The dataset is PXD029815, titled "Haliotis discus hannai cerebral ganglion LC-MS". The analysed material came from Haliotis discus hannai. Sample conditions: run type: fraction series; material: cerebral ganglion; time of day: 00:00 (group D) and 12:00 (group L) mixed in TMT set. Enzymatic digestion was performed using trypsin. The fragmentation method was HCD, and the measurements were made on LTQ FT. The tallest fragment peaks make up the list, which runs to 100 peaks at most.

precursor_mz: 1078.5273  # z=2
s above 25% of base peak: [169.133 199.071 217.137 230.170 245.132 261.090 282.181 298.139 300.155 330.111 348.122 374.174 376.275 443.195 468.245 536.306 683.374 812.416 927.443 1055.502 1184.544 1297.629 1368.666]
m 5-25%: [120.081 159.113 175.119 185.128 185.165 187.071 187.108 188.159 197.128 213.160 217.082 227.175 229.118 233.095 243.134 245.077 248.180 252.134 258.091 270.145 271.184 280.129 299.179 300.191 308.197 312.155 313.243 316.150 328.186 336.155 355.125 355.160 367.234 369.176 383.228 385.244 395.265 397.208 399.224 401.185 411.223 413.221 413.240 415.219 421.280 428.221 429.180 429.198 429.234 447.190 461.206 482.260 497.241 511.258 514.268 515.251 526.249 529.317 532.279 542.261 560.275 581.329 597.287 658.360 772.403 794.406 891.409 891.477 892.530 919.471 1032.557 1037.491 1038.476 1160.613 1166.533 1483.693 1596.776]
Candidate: LMESVLDALEQDEFC(cam)K(tmt)
Probability: 0.99
Modifications: carbamidomethylation on C15 and a TMT 6/10/11-plex tag on K16
Theoretical neutral mass: 2155.0380 Da
Mass error: +0.9 ppm
Cleavages seen: 14 of 15
Stretches of unproven order: L1-M2
Marked peaks: 376.275 y1+, 536.306 y2+, 683.374 y3+, 812.416 y4+, 927.443 y5+, 1055.502 y6+, 1184.544 y7+, 1297.629 y8+, 1368.666 y9+, 1483.693 y10+, 1596.776 y11+, 245.132 b2+, 374.174 b3+, 461.206 b4+, 560.275 b5+, 794.406 y4-H2O+, 1037.491 y6-H2O+, 1038.476 y6-NH3+, 1166.533 y7-H2O+, 443.195 b4-H2O+, 542.261 b5-H2O+, 217.137 a2+, 532.279 a5+, 159.113 SV-CO internal, 185.128 AL internal, 185.165 VL-CO internal, 187.071 DA internal, 187.108 SV internal, 199.071 ES-H2O internal, 213.160 VL internal, 217.082 ES internal, 229.118 LD internal, 233.095 ME-CO internal, 243.134 LE internal, 245.077 DE internal, 261.090 ME internal, 282.181 SVL-H2O internal, 298.139 ESV-H2O internal, 300.155 LDA internal, 300.191 SVL internal, 316.150 ESV internal, 328.186 VLD internal, 330.111 MES-H2O internal, 348.122 MES internal, 399.224 VLDA internal, 413.240 LDAL internal, 415.219 SVLD internal, 429.198 DALE internal, 429.234 ESVL internal, 447.190 MESV internal, 120.081 imm(F), 230.170 whole tag